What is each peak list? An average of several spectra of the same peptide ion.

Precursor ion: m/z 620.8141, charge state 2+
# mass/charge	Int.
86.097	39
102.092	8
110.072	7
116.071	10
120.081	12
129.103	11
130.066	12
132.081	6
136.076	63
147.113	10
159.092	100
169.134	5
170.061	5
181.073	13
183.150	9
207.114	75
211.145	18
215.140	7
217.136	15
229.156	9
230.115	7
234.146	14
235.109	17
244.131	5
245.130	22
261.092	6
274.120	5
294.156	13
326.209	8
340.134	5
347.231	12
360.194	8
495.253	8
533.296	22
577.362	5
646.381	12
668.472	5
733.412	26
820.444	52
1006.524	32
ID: AYWSSLGELSK
Confidence: confident
Cleavages seen: 8 of 10
Marked peaks: 86.097 (immonium L/I) | 129.103 (y1-H2O) | 136.076 (immonium Y) | 147.113 (y1) | 159.092 (immonium W) | 207.114 (a2) | 234.146 (y2) | 235.109 (b2) | 274.120 (int WS) | 347.231 (y3) | 495.253 (y9-NH3++) | 533.296 (y5) | 646.381 (y6) | 733.412 (y7) | 820.444 (y8) | 1006.524 (y9)

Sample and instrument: The material is from Escherichia coli. Fragmentation = HCD.